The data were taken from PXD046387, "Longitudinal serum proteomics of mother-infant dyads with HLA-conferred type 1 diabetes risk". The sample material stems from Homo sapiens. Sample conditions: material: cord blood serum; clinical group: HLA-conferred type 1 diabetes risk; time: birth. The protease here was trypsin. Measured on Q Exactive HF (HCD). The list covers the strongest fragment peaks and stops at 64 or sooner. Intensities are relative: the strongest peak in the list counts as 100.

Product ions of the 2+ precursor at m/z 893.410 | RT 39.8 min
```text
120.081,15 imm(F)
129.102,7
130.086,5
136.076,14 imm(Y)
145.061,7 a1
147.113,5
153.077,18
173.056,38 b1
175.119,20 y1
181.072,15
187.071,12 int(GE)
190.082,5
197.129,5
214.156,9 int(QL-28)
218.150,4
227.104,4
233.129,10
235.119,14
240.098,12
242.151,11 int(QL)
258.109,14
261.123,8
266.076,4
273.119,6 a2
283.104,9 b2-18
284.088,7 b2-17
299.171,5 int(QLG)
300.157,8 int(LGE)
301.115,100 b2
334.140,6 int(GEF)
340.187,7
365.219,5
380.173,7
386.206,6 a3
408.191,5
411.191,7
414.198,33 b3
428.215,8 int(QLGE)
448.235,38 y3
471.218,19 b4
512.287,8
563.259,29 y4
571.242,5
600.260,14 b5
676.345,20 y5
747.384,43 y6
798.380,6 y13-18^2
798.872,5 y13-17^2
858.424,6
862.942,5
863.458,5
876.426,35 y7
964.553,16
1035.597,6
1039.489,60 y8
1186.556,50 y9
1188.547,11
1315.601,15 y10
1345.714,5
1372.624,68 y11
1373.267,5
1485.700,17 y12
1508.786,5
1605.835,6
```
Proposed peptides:
- [Carbamyl]-EQLGEFYEALDC[Carbamidomethyl]LR (90%)
Chemical formula: C77H116N20O27S; Matched intensity: 75%; Protein: Alpha-1-acid glycoprotein 1 (ORM1, P02763); Species: Homo sapiens; Observed mass: 1784.805 Da